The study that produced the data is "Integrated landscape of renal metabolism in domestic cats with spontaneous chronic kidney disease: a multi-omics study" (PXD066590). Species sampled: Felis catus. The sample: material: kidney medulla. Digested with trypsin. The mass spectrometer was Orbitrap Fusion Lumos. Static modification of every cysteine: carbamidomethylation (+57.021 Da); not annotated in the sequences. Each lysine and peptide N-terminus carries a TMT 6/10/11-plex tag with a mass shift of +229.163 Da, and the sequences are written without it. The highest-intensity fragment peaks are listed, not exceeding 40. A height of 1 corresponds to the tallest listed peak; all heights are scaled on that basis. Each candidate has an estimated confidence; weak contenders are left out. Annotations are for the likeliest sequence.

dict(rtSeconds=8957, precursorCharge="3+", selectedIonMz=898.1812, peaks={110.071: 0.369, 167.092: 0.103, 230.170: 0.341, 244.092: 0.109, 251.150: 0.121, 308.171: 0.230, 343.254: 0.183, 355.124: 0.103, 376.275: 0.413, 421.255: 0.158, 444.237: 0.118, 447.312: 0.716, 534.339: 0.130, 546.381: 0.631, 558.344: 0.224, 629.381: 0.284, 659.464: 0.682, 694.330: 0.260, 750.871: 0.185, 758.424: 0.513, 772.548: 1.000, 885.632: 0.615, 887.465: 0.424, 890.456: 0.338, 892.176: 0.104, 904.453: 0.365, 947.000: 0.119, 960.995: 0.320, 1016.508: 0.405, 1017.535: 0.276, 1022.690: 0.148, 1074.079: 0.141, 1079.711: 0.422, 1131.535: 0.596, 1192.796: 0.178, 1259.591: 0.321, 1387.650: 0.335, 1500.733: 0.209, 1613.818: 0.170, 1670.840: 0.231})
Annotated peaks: y1 376.28; y2 447.31; y3 546.38; y4 659.46; y5 772.55; y6 885.63; y7 1022.69; y8 1079.71; y9 1192.80; b1 343.25; b3 558.34; b4 629.38; b5 758.42; b6 887.47; b7 1016.51; b8 1131.54; b9 1259.59; b10 1387.65; b11 1500.73; b12 1613.82; b13 1670.84; b14^2 904.45; b15^2 961.00; b16^2 1017.54; b17^2 1074.08; precursor-H2O^3 892.18; internal-DQ 244.09; internal-HL 251.15; internal-LGH 308.17; internal-LLGH 421.26; imm. H 110.07; tag ion 230.17
Interpretation: ISQAEEEDQQLLGHLLLVAK
Probability: 99%
Mods: only the fixed ones
Share of listed intensity explained: 89%
Cleavages seen: 18 of 19
Protein match: HIT domain-containing protein (SPAG8, A0ABI7X542)
Residues: 132-151
Precursor neutral mass: 2691.522 Da
Residues the ladder does not order: S2-Q3